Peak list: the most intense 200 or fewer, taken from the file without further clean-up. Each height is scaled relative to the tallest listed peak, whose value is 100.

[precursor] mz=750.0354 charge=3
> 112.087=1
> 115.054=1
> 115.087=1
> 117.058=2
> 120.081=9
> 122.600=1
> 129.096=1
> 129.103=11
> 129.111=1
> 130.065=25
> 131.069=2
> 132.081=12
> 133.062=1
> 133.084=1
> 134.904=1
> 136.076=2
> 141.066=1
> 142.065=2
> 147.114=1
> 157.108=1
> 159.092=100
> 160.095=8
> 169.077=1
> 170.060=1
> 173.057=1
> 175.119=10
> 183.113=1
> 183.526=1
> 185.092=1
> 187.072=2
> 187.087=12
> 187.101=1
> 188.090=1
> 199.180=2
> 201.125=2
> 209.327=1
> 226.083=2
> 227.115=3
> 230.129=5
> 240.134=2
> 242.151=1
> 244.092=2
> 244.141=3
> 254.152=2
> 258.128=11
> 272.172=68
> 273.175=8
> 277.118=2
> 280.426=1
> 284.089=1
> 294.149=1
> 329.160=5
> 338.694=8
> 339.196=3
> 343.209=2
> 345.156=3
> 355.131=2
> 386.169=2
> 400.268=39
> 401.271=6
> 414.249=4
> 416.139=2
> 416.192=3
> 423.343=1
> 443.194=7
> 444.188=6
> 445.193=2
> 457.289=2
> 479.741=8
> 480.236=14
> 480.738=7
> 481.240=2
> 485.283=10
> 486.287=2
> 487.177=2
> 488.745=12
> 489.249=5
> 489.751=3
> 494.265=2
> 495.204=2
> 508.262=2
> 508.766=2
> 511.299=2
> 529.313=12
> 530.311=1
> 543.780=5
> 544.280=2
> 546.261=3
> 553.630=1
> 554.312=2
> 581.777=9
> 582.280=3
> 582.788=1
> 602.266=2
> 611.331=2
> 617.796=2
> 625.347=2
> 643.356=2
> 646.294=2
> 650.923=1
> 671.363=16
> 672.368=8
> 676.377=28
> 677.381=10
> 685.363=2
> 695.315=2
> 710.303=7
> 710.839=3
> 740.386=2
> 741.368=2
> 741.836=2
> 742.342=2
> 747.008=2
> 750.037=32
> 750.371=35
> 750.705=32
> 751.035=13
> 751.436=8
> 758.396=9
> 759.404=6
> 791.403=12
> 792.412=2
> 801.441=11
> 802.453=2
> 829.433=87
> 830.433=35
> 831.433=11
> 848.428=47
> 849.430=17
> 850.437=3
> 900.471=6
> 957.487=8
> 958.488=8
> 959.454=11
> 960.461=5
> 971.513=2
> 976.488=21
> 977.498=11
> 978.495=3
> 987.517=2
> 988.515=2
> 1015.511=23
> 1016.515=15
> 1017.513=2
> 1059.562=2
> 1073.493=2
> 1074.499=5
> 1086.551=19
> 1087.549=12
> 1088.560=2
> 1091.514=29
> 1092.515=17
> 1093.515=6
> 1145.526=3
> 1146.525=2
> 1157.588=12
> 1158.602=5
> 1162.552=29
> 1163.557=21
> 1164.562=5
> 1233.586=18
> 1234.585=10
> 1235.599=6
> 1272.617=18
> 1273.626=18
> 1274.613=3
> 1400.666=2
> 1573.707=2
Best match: SRVAAWSAWAADQGDFEKPR - 99%
Modifications: none
Chemical formula: C100H146N30O30
Error: +1.0 ppm
Matched intensity: 84%
Bond coverage: 18 of 19
From protein: Epidermal growth factor receptor kinase substrate 8 (EPS8, Q12929)
Residues the ladder does not order: S1-R2
Marked peaks: 175.12 y1 +R, 272.17 y2 +P, 400.27 y3 +K, 529.31 y4 +E, 676.38 y5 +F, 338.69 y5++, 791.40 y6 +D, 848.43 y7 +G, 976.49 y8 +Q, 488.75 y8++, 1091.51 y9 +D, 546.26 y9++, 1162.55 y10 +A, 581.78 y10++, 1233.59 y11 +A, 244.14 b2 +SR, 343.21 b3 +V, 414.25 b4 +A, 485.28 b5 +A, 671.36 b6 +W, 758.40 b7 +S, 829.43 b8 +A, 1015.51 b9 +W, 508.26 b9++, 1086.55 b10 +A, 543.78 b10++, 1157.59 b11 +A, 1272.62 b12 +D, 1400.67 b13 +Q, 157.11 y1-H2O, 511.30 y4-H2O, 959.45 y8-NH3, 479.74 y8-H2O++, 480.24 y8-NH3++, 1145.53 y10-NH3, 227.12 b2-NH3, 740.39 b7-H2O, 741.37 b7-NH3, 457.29 a5, 801.44 a8, 987.52 a9, 750.04 p+++, 173.06 internal GD, 187.07 internal AD, 242.15 internal VAA, 244.09 internal DQ, 277.12 internal FE, 329.16 internal AAW, 345.16 internal AWS, 386.17 internal AADQ, 416.14 internal DQGD, 416.19 internal AAWS, 444.19 internal WAAD, 112.09 immonium R-NH3, 120.08 immonium F, 159.09 immonium W, 160.10 immonium W isotope, 273.18 y2 isotope, 339.20 y5++ isotope, 401.27 y3 isotope, 445.19 internal WAAD isotope, 480.74 y8-NH3++ isotope, 481.24 y8-NH3++ 2nd isotope, 486.29 b5 isotope, 489.25 y8++ isotope, 489.75 y8++ 2nd isotope, 508.77 b9++ isotope, 544.28 b10++ isotope, 582.28 y10++ isotope, 672.37 b6 isotope, 677.38 y5 isotope, 750.37 p+++ isotope, 750.71 p+++ 2nd isotope, 751.04 p+++ 3rd isotope, 759.40 b7 isotope, 792.41 y6 isotope, 830.43 b8 isotope, 831.43 b8 2nd isotope, 849.43 y7 isotope, 850.44 y7 2nd isotope, 960.46 y8-NH3 isotope, 977.50 y8 isotope, 978.50 y8 2nd isotope, 988.52 a9 isotope, 1016.52 b9 isotope, 1017.51 b9 2nd isotope, 1087.55 b10 isotope, 1088.56 b10 2nd isotope, 1092.52 y9 isotope, 1093.52 y9 2nd isotope, 1146.53 y10-NH3 isotope, 1163.56 y10 isotope, 1164.56 y10 2nd isotope, 1234.59 y11 isotope, 1235.60 y11 2nd isotope, 1273.63 b12 isotope

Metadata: The biological source of the sample is Homo sapiens. Cleaved with trypsin. Fragmentation by HCD.